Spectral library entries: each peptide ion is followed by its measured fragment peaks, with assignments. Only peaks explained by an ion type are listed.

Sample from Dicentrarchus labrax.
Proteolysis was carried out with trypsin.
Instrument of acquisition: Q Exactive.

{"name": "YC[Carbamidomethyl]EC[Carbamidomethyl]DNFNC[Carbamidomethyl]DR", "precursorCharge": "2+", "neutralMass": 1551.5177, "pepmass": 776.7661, "masses": [136.08,120.08,1229.43,825.33,1100.39,175.12,324.10,564.22,940.35,711.29,450.18], "heights": [100,100,56,52,52,41,35,35,30,22,18], "ann": ["imm Y","imm F","y9","y6","y8","y1","b2","y4","y7","y5","y3"]}
Est. probability: 0.99

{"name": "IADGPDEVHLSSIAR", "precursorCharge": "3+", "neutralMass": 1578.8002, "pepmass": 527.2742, "masses": [783.45,533.30,157.13,110.07,646.39,882.52,175.12,185.13,640.83,612.32,446.27,342.13,733.86,698.85,392.23,399.15,698.35,270.11,1126.58,1011.56], "heights": [100,59,57,52,51,37,37,35,29,18,16,15,14,13,13,11,11,11,9,9], "ann": ["y7","y5","a2","imm H","y6","y8","y1","b2","y12^2+","y11^2+","y4","PDE internal","y14^2+","y13^2+ isotope","y7^2+","GPDE internal","y13^2+","DGP internal","y10","y9"]}
Est. probability: 0.99

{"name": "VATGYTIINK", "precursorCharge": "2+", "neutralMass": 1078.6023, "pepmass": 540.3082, "masses": [143.12,171.11,86.10,136.08,261.16,129.10,374.24,147.11,84.08,588.37,808.46,909.50,751.43,130.09,322.14,215.14,173.09,487.32,304.13,159.08,145.10,272.16,482.27,141.07,187.14,131.08,87.06,155.08,481.77,228.13,244.13], "heights": [100,76,73,65,51,50,37,36,24,21,19,17,16,15,14,12,12,12,10,10,9,8,8,7,7,7,7,7,7,7,7], "ann": ["a2","b2","imm L/I","imm Y","y2","y1-18","y3","y1","imm K-17","y5","y7","y8","y6","y1-17","TGY internal","TI internal","AT internal","y4","TGY-18 internal","TG internal","AT-28 internal","b3","y9-18^2+ isotope","TG-18 internal","TI-28 internal","TG-28 internal","imm N","AT-18 internal","y9-18^2+","IN internal","y2-17"]}
Est. probability: 0.99